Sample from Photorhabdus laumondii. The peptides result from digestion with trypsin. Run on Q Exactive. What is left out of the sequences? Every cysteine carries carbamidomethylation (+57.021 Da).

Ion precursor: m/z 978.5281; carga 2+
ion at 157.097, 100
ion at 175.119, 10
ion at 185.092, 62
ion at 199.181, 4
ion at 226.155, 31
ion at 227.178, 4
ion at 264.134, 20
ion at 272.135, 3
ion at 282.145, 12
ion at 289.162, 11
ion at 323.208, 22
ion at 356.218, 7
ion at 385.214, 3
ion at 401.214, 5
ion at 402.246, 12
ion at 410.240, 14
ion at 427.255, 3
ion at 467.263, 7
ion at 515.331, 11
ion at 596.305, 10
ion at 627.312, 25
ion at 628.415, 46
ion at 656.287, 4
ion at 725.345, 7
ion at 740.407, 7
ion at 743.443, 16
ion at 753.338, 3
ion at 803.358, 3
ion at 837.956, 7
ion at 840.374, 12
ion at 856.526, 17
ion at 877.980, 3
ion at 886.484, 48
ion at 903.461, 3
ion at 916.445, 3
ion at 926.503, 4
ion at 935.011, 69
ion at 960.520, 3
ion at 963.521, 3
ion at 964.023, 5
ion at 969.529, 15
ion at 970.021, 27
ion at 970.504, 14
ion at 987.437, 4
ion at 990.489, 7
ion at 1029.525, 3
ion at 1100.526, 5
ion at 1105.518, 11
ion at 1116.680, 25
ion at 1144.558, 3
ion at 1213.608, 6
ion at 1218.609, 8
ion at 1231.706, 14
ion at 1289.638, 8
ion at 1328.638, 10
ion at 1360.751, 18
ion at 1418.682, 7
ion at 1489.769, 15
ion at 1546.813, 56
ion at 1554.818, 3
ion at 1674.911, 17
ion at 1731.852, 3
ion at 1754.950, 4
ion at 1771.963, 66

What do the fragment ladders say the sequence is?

Precursor: m/z 978.5281; charge: 2+; neutral mass: 1955.042 Da.

y ions, from the C-terminus, starting at water plus a proton (19.018):
y1 175.119: +156.101 = R
y2 289.162: +114.043 = N
y3 402.246: +113.084 = L/I
y4 515.331: +113.085 = L/I
y5 628.415: +113.084 = L/I
y6 743.443: +115.028 = D
y7 856.526: +113.083 = L/I
y9 1116.680: +260.154 = a gap, perhaps F + L/I
y10 1231.706: +115.026 = D
y11 1360.751: +129.045 = E
y ion 1546.813: +186.062 = a gap, perhaps W, or A + D, or E + G
y ion 1674.911: +128.098 = K
y ion 1771.963: +97.052 = P
From the last y ion to the intact peptide (MH+): 184.09 = a gap, perhaps P + S

b ladder from the N-terminus, baseline proton = 1.007:
b2 185.092: +184.085 = a gap, perhaps P + S
b3 282.145: +97.053 = P
b4 410.240: +128.095 = K
b5 467.263: +57.023 = G
b6 596.305: +129.042 = E
b7 725.345: +129.040 = E
b8 840.374: +115.029 = D
b9 987.437: +147.063 = F
b10 1100.526: +113.089 = L/I
b11 1213.608: +113.082 = L/I
b12 1328.638: +115.030 = D
b14 1554.818: +226.180 = perhaps L/I + L/I
Mass difference, last b ion to MH+ minus H2O: 383.22 = a gap, not read here

Putting the steps together: (184.085 Da)PKGEEDFLLDLLLNR. This is not a full sequence. Each L may be isoleucine.

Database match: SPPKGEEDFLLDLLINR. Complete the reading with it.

184.085: SP, 184.085 by calculation
Calculated mass 1955.036 Da; observed 1955.042 Da.

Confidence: very strong
Peaks accounted for:
157.097 a2
175.119 y1
185.092 b2
226.155 int(PK)
264.134 b3-18
272.135 y2-17
282.145 b3
289.162 y2
323.208 int(PPK)
402.246 y3
410.240 b4
467.263 b5
515.331 y4
596.305 b6
628.415 y5
656.287 int(PKGEED)
725.345 b7
743.443 y6
837.956 y14^2
840.374 b8
856.526 y7
886.484 y15^2
926.503 y16-17^2
935.011 y16^2
969.529 p-18^2
970.021 p-17^2
987.437 b9
1100.526 b10
1116.680 y9
1213.608 b11
1231.706 y10
1328.638 b12
1360.751 y11
1546.813 y13
1554.818 b14
1674.911 y14
1771.963 y15
Likely co-fragmented peptide: IIELAEALDSYIPEPER (2+), giving b2 227.178, b3 356.218, y3 401.214, y5 627.312, y7 903.461, y8 990.489, y9 1105.518, y10 1218.609, y11 1289.638, y12 1418.682, y15 1731.852